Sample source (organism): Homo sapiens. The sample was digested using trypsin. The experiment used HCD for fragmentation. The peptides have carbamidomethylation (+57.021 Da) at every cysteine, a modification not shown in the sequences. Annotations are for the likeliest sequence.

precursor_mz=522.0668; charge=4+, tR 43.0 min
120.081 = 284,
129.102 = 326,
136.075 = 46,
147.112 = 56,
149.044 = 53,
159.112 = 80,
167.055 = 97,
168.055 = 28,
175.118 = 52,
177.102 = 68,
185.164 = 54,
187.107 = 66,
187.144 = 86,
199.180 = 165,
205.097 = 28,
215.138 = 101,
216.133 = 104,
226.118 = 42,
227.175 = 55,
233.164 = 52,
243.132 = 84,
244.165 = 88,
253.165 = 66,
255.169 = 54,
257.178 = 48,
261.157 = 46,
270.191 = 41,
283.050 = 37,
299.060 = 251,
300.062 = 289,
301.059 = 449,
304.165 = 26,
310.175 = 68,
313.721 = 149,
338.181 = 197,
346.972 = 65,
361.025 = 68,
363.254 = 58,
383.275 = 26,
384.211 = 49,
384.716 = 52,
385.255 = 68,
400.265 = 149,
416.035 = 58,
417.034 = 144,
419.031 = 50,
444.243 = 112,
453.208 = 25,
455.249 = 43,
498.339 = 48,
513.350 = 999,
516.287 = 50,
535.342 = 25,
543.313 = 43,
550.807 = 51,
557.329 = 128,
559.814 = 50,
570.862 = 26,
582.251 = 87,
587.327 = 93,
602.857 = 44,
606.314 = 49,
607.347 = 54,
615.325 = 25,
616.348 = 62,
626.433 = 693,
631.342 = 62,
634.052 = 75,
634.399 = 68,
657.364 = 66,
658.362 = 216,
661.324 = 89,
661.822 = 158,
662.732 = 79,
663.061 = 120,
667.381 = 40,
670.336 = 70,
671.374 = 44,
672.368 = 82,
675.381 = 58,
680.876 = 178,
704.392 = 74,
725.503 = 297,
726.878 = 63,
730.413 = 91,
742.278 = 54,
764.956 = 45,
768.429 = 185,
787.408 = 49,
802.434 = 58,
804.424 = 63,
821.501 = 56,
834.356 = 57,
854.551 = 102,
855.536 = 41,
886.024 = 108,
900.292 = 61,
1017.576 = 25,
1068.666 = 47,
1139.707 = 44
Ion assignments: {"513.350": "y(4)", "626.433": "y(5)", "129.102": "y(1)-H2O", "725.503": "y(6)", "120.081": "imm. F", "680.876": "b(12) 2+", "199.180": "int(IL-CO)", "313.721": "y(5) 2+", "400.265": "y(3)", "557.329": "b(5)", "663.061": "y(17) 3+ isotope", "444.243": "b(4)", "886.024": "y(15) 2+", "216.133": "int(SK)", "854.551": "y(7)", "215.138": "int(TL)", "730.413": "b(13) 2+", "244.165": "y(2)", "187.144": "int(TL-CO)", "243.132": "int(EI)", "672.368": "b(12)-NH3 2+", "159.112": "a(2)", "662.732": "y(17) 3+", "704.392": "b(6)", "634.399": "y(11) 2+", "187.107": "b(2)", "616.348": "b(11) 2+", "363.254": "y(6) 2+", "821.501": "y(14) 2+", "147.112": "y(1)", "227.175": "int(IL)", "607.347": "b(11)-H2O 2+", "233.164": "int(IF-CO)", "550.807": "b(10)-H2O 2+", "559.814": "b(10) 2+", "257.178": "y(4) 2+", "1068.666": "y(9)", "261.157": "int(IF)", "764.956": "y(13) 2+", "1139.707": "y(10)", "270.191": "int(LR)", "383.275": "int(ILR)", "1017.576": "b(9)"}
Putative IDs:
#1 VSKEIFNKATLEVILRPK	99%
PTMs: none
Molecular formula: C96H165N25O26
Monoisotopic mass: 2084.2358 Da
Protein's organism: Homo sapiens
Measured neutral mass: 2084.238 Da
Order taken from the database: none